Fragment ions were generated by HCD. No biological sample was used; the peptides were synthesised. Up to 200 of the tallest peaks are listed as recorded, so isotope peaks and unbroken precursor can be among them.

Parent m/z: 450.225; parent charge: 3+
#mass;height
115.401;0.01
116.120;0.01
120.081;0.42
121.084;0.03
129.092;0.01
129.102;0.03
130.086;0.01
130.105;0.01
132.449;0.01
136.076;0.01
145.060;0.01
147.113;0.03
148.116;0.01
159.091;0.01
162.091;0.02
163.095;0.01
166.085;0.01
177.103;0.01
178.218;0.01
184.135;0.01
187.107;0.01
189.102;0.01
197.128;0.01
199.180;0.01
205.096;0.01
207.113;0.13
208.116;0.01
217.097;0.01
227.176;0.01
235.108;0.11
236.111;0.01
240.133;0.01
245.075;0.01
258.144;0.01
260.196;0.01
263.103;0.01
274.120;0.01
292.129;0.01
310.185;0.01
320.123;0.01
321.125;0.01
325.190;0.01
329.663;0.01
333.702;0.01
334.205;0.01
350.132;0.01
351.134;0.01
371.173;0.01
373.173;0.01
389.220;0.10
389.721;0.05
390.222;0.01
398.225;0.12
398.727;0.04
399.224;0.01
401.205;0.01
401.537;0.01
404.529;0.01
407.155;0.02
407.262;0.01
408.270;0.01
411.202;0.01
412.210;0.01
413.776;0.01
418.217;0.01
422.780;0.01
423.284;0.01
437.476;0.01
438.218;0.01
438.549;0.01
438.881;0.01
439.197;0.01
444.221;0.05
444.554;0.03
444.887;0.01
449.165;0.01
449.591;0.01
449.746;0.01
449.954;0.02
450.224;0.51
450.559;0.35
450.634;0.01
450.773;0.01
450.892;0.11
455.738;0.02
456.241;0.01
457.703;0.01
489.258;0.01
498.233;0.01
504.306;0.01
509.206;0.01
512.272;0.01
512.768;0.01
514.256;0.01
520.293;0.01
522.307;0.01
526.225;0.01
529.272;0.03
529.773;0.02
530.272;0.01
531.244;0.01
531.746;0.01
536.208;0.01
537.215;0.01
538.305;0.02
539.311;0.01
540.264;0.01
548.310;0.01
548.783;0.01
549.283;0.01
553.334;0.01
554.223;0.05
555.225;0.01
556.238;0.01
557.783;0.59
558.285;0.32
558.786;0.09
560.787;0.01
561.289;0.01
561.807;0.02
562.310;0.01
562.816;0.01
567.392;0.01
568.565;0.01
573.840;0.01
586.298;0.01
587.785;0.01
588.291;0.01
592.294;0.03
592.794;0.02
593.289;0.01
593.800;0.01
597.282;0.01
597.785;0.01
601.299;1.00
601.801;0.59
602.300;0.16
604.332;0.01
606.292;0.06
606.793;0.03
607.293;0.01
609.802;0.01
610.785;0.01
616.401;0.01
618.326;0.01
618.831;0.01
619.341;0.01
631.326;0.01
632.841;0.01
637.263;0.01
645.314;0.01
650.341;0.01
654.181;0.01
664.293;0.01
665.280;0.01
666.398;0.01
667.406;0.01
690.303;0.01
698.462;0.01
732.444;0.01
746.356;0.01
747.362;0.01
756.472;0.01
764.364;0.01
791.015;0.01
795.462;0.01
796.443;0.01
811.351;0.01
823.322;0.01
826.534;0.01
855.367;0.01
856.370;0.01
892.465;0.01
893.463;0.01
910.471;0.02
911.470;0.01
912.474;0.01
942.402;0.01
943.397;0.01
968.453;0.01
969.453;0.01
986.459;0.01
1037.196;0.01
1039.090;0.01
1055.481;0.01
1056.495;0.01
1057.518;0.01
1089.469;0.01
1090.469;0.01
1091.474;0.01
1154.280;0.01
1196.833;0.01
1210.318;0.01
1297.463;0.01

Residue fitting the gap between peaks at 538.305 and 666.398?
The step is 128.093; lysine (K) has residue mass 128.095 and matches it.

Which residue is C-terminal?
Lysine (K)

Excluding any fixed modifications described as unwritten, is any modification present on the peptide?
No.

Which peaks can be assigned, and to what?
| m/z | ion |
|---|---|
| 601.299 | y10^2 |
| 601.801 | y10^2 isotope |
| 557.783 | y9^2 |
| 450.224 | precursor^3 |
| 120.081 | imm F |
| 450.559 | precursor^3 isotope |
| 558.285 | y9^2 isotope |
| 602.300 | y10^2 2nd isotope |
| 207.113 | a2 |
| 398.225 | y6^2 |
| 450.892 | precursor^3 2nd isotope |
| 235.108 | b2 |
| 389.220 | y6-H2O^2 |
| 558.786 | y9^2 2nd isotope |
| 444.221 | precursor-H2O^3 |
| 554.223 | b5 |
| 389.721 | y6-H2O^2 isotope |
| 398.727 | y6^2 isotope |
| 592.294 | y10-H2O^2 |
| 147.113 | y1 |
| 529.272 | y8^2 |
| 444.554 | precursor-H2O^3 isotope |
| 129.102 | y1-H2O |
| 121.084 | imm F isotope |
| 538.305 | y4 |
| 592.794 | y10-H2O^2 isotope |
| 910.471 | y7 |
| 455.738 | y7^2 |
| 529.773 | y8^2 isotope |
| 407.155 | internal SGFD |
| 260.196 | y2 |
| 666.398 | y5 |
| 444.887 | precursor-H2O^3 2nd isotope |
| 942.402 | b8 |
| 320.123 | internal GFD |
| 407.262 | y3 |
| 555.225 | b5 isotope |
| 130.086 | y1-NH3 |
| 208.116 | a2 isotope |
| 911.470 | y7 isotope |
| 536.208 | b5-H2O |
| 177.103 | internal GF-CO |
| 292.129 | b3 |
| 274.120 | b3-H2O |
| 236.111 | b2 isotope |
| 390.222 | y6-H2O^2 2nd isotope |
| 333.702 | y5^2 |
| 539.311 | y4 isotope |
| 456.241 | y7^2 isotope |
| 205.096 | internal GF |
| 411.202 | a4 |
| 530.272 | y8^2 2nd isotope |
| 548.783 | y9-H2O^2 |
| 943.397 | b8 isotope |
| 1090.469 | b9 isotope |
| 1089.469 | b9 |
| 520.293 | y4-H2O |
| 217.097 | b2-H2O |
| 526.225 | a5 |
| 240.133 | internal EK-H2O |
| 401.205 | y10^3 |
| 449.165 | internal GFDE |
| 667.406 | y5 isotope |
| 439.197 | b4 |
| 325.190 | y5-NH3^2 |
| 401.537 | y10^3 isotope |
| 321.125 | internal GFD isotope |
| 245.075 | internal DE |
| 537.215 | b5-H2O isotope |
| 892.465 | y7-H2O |
| 912.474 | y7 2nd isotope |
| 130.105 | y1-H2O isotope |
| 549.283 | y9-H2O^2 isotope |
| 258.144 | internal EK |
| 1091.474 | b9 2nd isotope |
| 145.060 | internal SG |
| 148.116 | y1 isotope |
| 412.210 | a4 isotope |
| 373.173 | internal DEK |
| 263.103 | internal FD |
| 334.205 | y5^2 isotope |

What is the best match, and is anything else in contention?
- FSGFDEKMFLK - 0.99